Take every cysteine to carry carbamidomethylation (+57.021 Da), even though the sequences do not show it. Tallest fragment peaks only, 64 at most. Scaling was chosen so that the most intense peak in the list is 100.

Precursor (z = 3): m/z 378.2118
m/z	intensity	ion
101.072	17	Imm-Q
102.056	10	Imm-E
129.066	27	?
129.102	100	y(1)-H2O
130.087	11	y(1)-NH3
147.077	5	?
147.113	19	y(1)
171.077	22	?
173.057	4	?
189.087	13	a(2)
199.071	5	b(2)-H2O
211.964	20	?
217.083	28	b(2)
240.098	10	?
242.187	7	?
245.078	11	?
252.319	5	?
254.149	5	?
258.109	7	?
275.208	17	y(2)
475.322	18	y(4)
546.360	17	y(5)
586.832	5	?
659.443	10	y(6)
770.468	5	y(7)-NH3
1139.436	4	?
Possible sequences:
* TDEQLASLKK, probability 0.99
Elemental formula: C48H85N13O18
Source protein: Ubiquinol-cytochrome c reductase iron-sulfur subunit (qcrA, Q0K6A5)
Protein positions: 81-90
Organism: Cupriavidus necator
Measured neutral mass: 1131.614 Da

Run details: Sample source (organism): Cupriavidus necator H16. Sample conditions: strain: Re2058/pCB113 (derived from H16); material: promoter pull-down eluate from crude protein extract; medium: mineral salts medium with canola oil and urea; treatment: promoter DNA pull-down. For digestion, trypsin was used. Instrument = Q Exactive HF. These are deconvoluted peaks, so an ion of higher charge, the precursor included, can appear at its 1+ m/z.